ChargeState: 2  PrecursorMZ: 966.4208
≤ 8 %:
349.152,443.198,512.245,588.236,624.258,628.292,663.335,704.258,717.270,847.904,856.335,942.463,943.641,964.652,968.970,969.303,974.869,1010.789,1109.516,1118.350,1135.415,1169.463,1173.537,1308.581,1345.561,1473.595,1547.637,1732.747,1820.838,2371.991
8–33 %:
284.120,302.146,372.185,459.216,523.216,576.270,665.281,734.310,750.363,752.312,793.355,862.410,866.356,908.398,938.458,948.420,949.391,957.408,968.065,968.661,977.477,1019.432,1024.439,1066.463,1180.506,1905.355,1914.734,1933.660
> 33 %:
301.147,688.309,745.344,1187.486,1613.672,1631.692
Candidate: SSYGQTQNTGYGTQSAPQG
Estimated confidence: 0.99
Other contenders: none
PTMs: none; Share of listed intensity explained: 61%; Bond coverage: 11 of 18; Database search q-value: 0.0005; Measured neutral mass: 1930.827 Da
Peak annotations:
- 301.15: y3
- 1613.67: b16-H2O
- 1631.69: b16
- 1187.49: b11
- 688.31: y7
- 745.34: y8
- 949.39: b9-H2O
- 866.36: b8
- 1066.46: y11
- 372.19: y4
- 523.22: b5
- 1180.51: y12
- 908.40: y9
- 734.31: b7-H2O
- 948.42: y10-NH3
- 1024.44: b10
- 752.31: b7
- 284.12: y3-NH3
- 459.22: y5
- 957.41: precursor-H2O²⁺
- 624.26: b6
- 1345.56: b13
- 1308.58: y13
- 1473.60: b14
- 1169.46: b11-H2O

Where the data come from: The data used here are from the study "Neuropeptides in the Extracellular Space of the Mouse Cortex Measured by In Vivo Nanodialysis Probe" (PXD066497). Derived from Mus musculus. Data were acquired on peptides that had not been treated with a protease. MS/MS acquired on timsTOF Pro.